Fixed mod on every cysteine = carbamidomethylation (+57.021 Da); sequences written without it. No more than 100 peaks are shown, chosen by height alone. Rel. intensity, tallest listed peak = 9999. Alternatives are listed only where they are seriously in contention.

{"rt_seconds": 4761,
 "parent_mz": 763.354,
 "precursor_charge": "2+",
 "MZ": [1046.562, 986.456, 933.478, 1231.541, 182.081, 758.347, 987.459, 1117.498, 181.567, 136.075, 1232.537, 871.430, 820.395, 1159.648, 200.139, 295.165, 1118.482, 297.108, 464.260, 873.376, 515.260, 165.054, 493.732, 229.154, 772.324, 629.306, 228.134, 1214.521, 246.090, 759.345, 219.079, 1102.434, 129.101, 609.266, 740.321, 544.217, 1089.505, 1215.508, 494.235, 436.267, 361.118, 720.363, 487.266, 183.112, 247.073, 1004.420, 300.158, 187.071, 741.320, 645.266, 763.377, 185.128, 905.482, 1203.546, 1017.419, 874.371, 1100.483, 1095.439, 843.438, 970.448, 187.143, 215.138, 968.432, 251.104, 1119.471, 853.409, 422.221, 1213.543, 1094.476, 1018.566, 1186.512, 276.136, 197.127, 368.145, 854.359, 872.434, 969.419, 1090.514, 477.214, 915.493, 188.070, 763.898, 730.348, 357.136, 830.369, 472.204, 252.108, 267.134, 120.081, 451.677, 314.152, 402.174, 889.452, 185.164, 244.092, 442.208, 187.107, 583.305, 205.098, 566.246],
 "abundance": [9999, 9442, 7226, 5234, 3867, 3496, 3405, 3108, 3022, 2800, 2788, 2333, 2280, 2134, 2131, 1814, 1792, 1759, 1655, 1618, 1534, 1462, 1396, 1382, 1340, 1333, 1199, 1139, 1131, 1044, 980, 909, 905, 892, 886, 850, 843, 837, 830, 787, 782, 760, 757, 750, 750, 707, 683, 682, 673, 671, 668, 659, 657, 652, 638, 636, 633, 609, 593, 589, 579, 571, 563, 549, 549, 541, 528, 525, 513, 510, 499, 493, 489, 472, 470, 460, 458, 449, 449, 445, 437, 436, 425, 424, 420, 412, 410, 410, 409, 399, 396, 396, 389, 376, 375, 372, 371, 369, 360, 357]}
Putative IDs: {"ITYHNELDMNLY": "confident"}
Molecular formula: C68H100N16O22S
Calculated mass: 1524.6919 Da
Explained intensity: 43%
Cleavages seen: 9 of 11
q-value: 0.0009
Source protein: Lysine--tRNA ligase (KARS1, Q15046)
Location: 284-295
Protein's organism: Homo sapiens
Neutral mass: 1524.693 Da
Residues the ladder does not order: I1-T2, Y3-H4
Peak labels: 182.08 y(1), 295.17 y(2), 215.14 b(2), 515.26 b(4), 629.31 b(5), 758.35 b(6), 871.43 b(7), 986.46 b(8), 493.73 b(8)++, 1117.50 b(9), 1231.54 b(10), 566.25 y(9)-NH3++, 197.13 b(2)-H2O, 1214.52 b(10)-NH3, 187.14 a(2), 487.27 a(4), 730.35 a(6), 843.44 a(7), 1089.51 a(9), 1203.55 a(10), 361.12 internal DMN, 402.17 internal TYH, 472.20 internal NELD, 494.24 internal HNEL, 544.22 internal YHNE, 136.08 Y immonium, 759.35 b(6) isotope, 872.43 b(7) isotope, 987.46 b(8) isotope, 1090.51 a(9) isotope, 1232.54 b(10) isotope

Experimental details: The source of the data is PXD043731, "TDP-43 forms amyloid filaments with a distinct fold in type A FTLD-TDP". The sample analysed here came from Homo sapiens. The proteins were cleaved with chymotrypsin. Instrument used: Orbitrap Eclipse. Fragmentation used: HCD.